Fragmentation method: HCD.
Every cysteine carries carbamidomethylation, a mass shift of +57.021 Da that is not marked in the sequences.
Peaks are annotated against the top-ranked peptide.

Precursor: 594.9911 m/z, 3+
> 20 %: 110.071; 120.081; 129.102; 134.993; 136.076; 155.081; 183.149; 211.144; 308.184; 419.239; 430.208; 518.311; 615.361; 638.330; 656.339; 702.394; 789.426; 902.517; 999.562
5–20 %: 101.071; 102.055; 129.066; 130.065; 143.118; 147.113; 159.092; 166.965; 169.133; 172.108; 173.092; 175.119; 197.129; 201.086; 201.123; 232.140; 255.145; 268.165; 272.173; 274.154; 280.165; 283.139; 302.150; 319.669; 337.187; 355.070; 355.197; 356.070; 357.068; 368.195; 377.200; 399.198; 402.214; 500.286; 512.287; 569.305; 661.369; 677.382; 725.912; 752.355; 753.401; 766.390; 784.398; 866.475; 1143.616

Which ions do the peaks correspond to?
mz,ion
615.361,y5
789.426,y7
308.184,y5²⁺
120.081,imm(F)
183.149,int(PL-CO)
702.394,y6
999.562,y9
419.239,y3
902.517,y8
518.311,y4
155.081,int(PG)
430.208,b5
211.144,int(PL)
402.214,y3-NH3
355.197,int(PLGS)
302.150,int(PGF)
500.286,y9²⁺
1143.616,y11
175.119,y1
272.173,y2
512.287,int(PGFPL)
677.382,y13²⁺
569.305,int(PGFPLG)
169.133,int(PV-CO)
255.145,y2-NH3
101.071,a2
197.129,int(PV)
268.165,int(PLG)
784.398,b9
766.390,b9-H2O
129.066,b2
283.139,b4
201.123,int(LS)

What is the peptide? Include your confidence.
GAPGFPLGSPLSSPVFPR (almost certain, 99%)

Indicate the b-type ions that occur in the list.
b2, b4, b5 and b9.

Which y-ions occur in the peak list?
y1, y2, y3, y4, y5, y6, y7, y8, y9, y11 and y13.